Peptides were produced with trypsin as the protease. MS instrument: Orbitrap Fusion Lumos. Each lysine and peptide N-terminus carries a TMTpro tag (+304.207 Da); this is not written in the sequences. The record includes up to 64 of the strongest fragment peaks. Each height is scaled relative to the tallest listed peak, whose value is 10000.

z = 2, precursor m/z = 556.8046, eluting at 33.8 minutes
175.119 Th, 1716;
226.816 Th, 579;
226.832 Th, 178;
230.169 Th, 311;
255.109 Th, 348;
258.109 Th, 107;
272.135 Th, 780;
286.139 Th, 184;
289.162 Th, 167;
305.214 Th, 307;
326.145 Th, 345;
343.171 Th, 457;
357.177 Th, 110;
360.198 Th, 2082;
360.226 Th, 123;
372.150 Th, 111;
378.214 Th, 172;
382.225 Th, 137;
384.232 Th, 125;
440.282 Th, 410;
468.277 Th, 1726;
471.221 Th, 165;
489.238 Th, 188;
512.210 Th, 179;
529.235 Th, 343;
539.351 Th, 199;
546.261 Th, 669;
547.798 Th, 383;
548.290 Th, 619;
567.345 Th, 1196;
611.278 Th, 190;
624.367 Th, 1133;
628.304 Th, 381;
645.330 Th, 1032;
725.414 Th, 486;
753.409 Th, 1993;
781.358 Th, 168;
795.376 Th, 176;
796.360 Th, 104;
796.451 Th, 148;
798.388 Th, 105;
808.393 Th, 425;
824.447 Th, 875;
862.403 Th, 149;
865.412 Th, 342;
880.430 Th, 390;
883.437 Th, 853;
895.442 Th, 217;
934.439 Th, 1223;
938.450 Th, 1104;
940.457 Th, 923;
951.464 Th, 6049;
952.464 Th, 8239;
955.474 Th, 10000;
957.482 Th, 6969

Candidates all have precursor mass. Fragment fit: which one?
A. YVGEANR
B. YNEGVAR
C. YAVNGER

A, YVGEANR. Totals of matched b and y ions: 11 for A, 3 for B and 3 for C.

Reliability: very high
Assigned peaks: 175.119 is y1+, 258.109 is int. GEA, 272.135 is y2-NH3+, 286.139 is int. VGE, 289.162 is y2+, 305.214 is cleaved tag, 343.171 is y3-NH3+, 357.177 is int. VGEA, 360.198 is y3+, 372.150 is int. GEAN, 440.282 is a1+, 468.277 is b1+, 489.238 is y4+, 529.235 is y5-NH3+, 539.351 is a2+, 546.261 is y5+, 547.798 is parent-H2O++, 548.290 is parent-NH3++, 567.345 is b2+, 624.367 is b3+, 628.304 is y6-NH3+, 645.330 is y6+, 725.414 is a4+, 753.409 is b4+, 796.451 is a5+, 824.447 is b5+